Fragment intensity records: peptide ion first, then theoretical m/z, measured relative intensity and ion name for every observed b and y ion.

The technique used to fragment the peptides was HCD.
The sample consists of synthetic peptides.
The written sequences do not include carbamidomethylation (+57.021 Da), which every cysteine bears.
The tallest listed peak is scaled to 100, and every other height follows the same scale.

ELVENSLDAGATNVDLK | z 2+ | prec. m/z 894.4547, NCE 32
1545.78  6 [y15], 1446.71  24 [y14], 1317.66  29 [y13], 1203.62  31 [y12], 1116.59  35 [y11]
1003.51  75 [y10], 971.47  1 [b9], 900.43  2 [b8], 888.48  57 [y9], 817.44  65 [y8]
760.42  17 [y7], 689.38  32 [y6], 672.32  6 [b6], 588.34  22 [y5], 585.29  3 [b5]
474.29  17 [y4], 471.24  8 [b4], 375.22  35 [y3], 342.20  20 [b3], 260.20  25 [y2]
243.13  100 [b2], 147.11  14 [y1]

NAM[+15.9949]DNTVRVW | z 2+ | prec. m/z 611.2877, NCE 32
1107.53  2 [y9], 1036.49  31 [y8], 1017.48  5 [b9], 918.41  9 [b8], 889.45  100 [y7]
774.43  61 [y6], 663.24  2 [b6], 660.38  46 [y5], 559.34  39 [y4], 554.27  2 [y9^2]
518.75  11 [y8^2], 460.27  51 [y3], 459.71  8 [b8^2], 448.15  5 [b4], 333.12  13 [b3]
304.17  13 [y2], 205.10  35 [y1], 186.09  23 [b2]

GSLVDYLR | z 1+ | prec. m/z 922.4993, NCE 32
748.39  2 [b7], 665.36  1 [y5], 635.30  6 [b6], 566.29  5 [y4], 472.24  7 [b5]
451.27  100 [y3], 357.21  5 [b4], 288.20  5 [y2], 258.14  6 [b3], 175.12  52 [y1]

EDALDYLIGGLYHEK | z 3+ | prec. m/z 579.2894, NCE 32
1307.66  2 [y11], 1192.64  2 [y10], 1047.50  1 [b10], 1029.57  9 [y9], 916.49  44 [y8]
820.37  3 [b7], 803.40  100 [y7], 746.40  17 [y13^2], 746.38  17 [y6], 710.88  3 [y12^2]
707.29  8 [b6], 689.36  3 [y5], 654.34  8 [y11^2], 596.82  6 [y10^2], 576.28  14 [y4]
544.22  4 [b5], 515.29  7 [y9^2], 458.75  12 [y8^2], 429.20  1 [b4], 413.21  18 [y3]
402.21  12 [y7^2], 373.70  3 [y6^2], 345.18  1 [y5^2], 316.11  5 [b3], 288.64  1 [y4^2]
276.16  5 [y2], 245.08  8 [b2], 147.11  3 [y1]

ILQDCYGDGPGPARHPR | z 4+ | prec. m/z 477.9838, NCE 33
777.85  8 [y14^2], 640.32  19 [y12^2], 630.29  14 [b5], 558.79  53 [y11^2], 530.28  26 [y10^2]
472.76  100 [y9^2], 470.26  4 [b4], 444.25  26 [y8^2], 395.73  16 [y7^2], 367.21  4 [y6^2]
355.23  4 [b3], 296.50  8 [y8^3], 272.17  10 [y2], 227.18  24 [b2], 175.12  16 [y1]
137.08  6 [y3^3]

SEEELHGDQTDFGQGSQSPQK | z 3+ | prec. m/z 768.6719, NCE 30
1445.58  10 [b13], 1388.56  10 [b12], 1241.49  49 [b11], 1178.54  10 [y11], 1126.46  7 [b10]
1063.52  19 [y10], 1025.42  21 [b9], 916.45  53 [y9], 897.36  12 [b8], 859.43  28 [y8]
731.37  100 [y7], 725.31  8 [b6], 723.29  7 [b13^2], 674.35  22 [y6], 621.25  27 [b11^2]
587.31  5 [y5], 513.21  6 [b9^2], 459.26  22 [y4], 430.22  7 [y8^2], 372.22  46 [y3]
346.12  8 [b3], 217.08  42 [b2], 147.11  15 [y1]

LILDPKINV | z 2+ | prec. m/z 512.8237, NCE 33
911.56  2 [y8], 907.56  1 [b8], 798.47  13 [y7], 793.52  1 [b7], 685.39  7 [y6]
680.43  2 [b6], 570.36  100 [y5], 473.31  6 [y4], 456.28  2 [y8^2], 455.29  4 [b4]
399.74  1 [y7^2], 345.21  7 [y3], 343.20  1 [y6^2], 285.68  3 [y5^2], 232.13  4 [y2]
227.18  56 [b2], 118.09  2 [y1]

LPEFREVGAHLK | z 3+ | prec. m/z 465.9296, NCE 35
999.53  2 [b9], 753.43  2 [y7], 641.85  100 [y11^2], 593.32  56 [y10^2], 568.80  17 [b10^2]
528.80  38 [y9^2], 525.31  7 [y5], 397.26  4 [y3], 386.70  2 [b6^2], 322.18  3 [b5^2]
260.20  20 [y2], 211.14  8 [b2], 147.11  27 [y1]

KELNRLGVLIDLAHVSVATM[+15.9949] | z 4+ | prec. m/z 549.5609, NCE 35
1251.74  1 [b11], 1023.63  1 [b9], 965.07  3 [b18^2], 929.55  2 [b17^2], 910.55  1 [b8]
880.01  3 [b16^2], 836.50  5 [b15^2], 811.48  1 [b7], 786.96  9 [b14^2], 718.44  18 [b13^2]
682.92  6 [b12^2], 677.40  1 [b19^3], 643.71  7 [b18^3], 641.37  1 [b5], 626.37  18 [b11^2]
620.04  8 [b17^3], 587.01  39 [b16^3], 568.86  5 [b10^2], 558.00  14 [b15^3], 524.98  31 [b14^3]
512.32  11 [b9^2], 455.78  6 [b8^2], 437.21  2 [y4], 406.24  2 [b7^2], 377.73  1 [b6^2]
371.23  1 [b3], 338.14  2 [y3], 321.19  1 [b5^2], 267.10  30 [y2], 258.14  3 [b2]
243.14  1 [b4^2], 166.05  100 [y1]

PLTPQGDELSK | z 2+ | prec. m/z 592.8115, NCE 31
1087.56  9 [y10], 974.48  47 [y9], 873.43  100 [y8], 838.39  4 [b8], 776.38  7 [y7]
648.32  14 [y6], 591.30  1 [y5], 537.30  1 [b5], 487.74  16 [y9^2], 476.27  7 [y4]
437.22  23 [y8^2], 388.69  1 [y7^2], 347.23  2 [y3], 312.19  42 [b3], 234.14  8 [y2]
211.14  55 [b2], 147.11  4 [y1]